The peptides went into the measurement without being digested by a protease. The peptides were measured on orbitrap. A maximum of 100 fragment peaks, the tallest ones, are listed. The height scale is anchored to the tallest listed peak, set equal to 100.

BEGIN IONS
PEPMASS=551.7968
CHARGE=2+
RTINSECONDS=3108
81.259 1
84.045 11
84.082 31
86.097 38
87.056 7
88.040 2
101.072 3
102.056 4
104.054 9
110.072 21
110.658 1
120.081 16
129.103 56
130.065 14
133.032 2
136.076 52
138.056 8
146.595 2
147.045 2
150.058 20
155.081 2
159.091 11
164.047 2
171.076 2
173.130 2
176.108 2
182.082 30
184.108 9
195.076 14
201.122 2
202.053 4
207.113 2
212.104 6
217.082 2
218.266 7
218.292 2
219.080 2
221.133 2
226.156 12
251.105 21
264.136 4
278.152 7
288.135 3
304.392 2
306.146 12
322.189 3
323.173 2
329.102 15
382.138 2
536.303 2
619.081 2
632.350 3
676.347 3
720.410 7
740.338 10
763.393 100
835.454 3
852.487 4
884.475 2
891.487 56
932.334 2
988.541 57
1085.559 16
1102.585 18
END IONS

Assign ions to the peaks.
y6 (763.393) | y8 (988.541) | y7 (891.487) | immonium L/I (86.097) | immonium K-NH3 (84.082) | y2 (251.105) | y1 (150.058) | p (1102.585) | b2-NH3 (195.076) | int. PK (226.156) | immonium W (159.091) | immonium M (104.054) | a2 (184.108) | a1 (87.056) | b2 (212.104) | b7 (852.487) | int. WT (288.135) | b7-NH3 (835.454) | b3-H2O (322.189) | b3-NH3 (323.173)

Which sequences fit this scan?
NPKGRIWTM (99%)

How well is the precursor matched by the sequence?
Against the calculated m/z of 551.7949, the error is +3.4 ppm.

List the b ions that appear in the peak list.
b2 and b7.

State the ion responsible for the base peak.
The ion at m/z 763.393 is y6, corresponding to the last 6 residues (GRIWTM), charge 1+.

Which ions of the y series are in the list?
y1, y2, y6, y7 and y8.